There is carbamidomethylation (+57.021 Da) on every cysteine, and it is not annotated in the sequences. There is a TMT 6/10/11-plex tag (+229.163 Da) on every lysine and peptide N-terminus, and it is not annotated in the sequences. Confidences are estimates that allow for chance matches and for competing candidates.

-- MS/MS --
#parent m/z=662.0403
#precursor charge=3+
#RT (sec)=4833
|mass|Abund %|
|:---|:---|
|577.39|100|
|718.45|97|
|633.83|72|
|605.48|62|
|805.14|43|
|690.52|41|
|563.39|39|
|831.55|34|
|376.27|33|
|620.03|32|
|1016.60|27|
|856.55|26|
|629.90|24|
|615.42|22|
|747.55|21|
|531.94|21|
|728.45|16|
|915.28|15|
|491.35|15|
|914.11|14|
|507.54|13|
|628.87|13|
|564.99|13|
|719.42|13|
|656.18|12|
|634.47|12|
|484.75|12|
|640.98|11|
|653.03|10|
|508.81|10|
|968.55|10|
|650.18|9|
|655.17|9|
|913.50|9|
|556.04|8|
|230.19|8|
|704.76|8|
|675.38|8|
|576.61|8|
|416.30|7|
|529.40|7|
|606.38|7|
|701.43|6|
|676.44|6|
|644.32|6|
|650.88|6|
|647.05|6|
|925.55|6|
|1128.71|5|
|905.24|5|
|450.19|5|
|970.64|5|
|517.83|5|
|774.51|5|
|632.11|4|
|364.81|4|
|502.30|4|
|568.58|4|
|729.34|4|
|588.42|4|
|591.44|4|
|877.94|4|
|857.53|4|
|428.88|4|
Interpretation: GGASIIQCHILNDK (firm)
Modified residues: only the fixed ones; Monoisotopic mass: 1983.0977 Da; Matched intensity: 72%; Protein match: WD repeat-containing protein 48 (WDR48, Q8TAF3); Species: Homo sapiens; Measured neutral mass: 1983.099 Da
Fragment matches: 577.39 b9^2 | 718.45 y4 | 633.83 b10^2 | 605.48 y3 | 805.14 b13^2 | 690.52 b11^2 | 831.55 y5 | 376.27 y1 | 620.03 y8-H2O^2 | 1016.60 b8 | 856.55 b7 | 615.42 b5 | 747.55 b12^2 | 728.45 b6 | 491.35 y2 | 628.87 y8^2 | 564.99 y7^2 | 719.42 y4 iso1 | 656.18 precursor-H2O^3 | 484.75 y6^2 | 508.81 b8^2 | 968.55 y6 | 556.04 y7-H2O^2 | 416.30 y5^2 | 606.38 y3 iso1 | 701.43 y4-NH3 | 1128.71 y7 | 502.30 b4 | 729.34 b6 iso1 | 588.42 y3-NH3 | 857.53 b7 iso1 | 428.88 b7^2

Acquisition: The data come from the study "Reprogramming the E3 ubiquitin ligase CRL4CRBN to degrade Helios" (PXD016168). The sample originates from Homo sapiens. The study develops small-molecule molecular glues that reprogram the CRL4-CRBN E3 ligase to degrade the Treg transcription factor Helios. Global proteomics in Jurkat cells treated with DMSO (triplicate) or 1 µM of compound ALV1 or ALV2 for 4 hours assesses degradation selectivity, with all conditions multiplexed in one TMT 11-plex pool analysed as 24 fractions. Sample conditions: run type: fraction series; strain: Jurkat; material: cells; health: T-cell acute lymphoblastic leukemia cell line; time: 4 hours; tmt channels: vehicle (DMSO) x3, ALV1 1 µM, ALV2 1 µM; fraction: 11. The protein sample was treated with trypsin for digestion. Setup: Orbitrap Fusion Lumos, CID. Fragments were measured at unit resolution, so match them within 0.5 m/z.